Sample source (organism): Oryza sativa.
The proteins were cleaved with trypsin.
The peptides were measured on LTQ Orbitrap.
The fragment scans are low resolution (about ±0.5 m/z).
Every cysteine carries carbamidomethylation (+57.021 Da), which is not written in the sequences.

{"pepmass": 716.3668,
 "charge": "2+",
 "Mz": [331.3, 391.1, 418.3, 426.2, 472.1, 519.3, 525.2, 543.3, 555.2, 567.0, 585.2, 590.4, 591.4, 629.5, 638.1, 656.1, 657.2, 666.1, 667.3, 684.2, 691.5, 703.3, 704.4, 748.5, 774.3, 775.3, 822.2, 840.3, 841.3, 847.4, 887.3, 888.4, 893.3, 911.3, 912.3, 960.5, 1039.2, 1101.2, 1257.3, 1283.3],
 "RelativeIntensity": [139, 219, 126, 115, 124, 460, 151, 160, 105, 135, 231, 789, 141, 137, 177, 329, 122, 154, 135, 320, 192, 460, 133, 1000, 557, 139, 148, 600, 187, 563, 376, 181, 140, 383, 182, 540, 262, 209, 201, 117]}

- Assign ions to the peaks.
  418.3	y4
691.5	y6 +CL
748.5	y7 +G
847.4	y8 +V
960.5	y9 +I
472.1	b4
585.2	b5 +I
684.2	b6 +V
1101.2	b10
1257.3	b12 +GV

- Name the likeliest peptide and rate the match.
  EDNIIVGCLSGVR (prob. 99%)

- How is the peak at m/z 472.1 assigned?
  The peak at m/z 472.1 comes from b4, that is, the first 4 residues (EDNI), charge 1+.

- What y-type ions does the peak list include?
  y4, y6, y7, y8 and y9.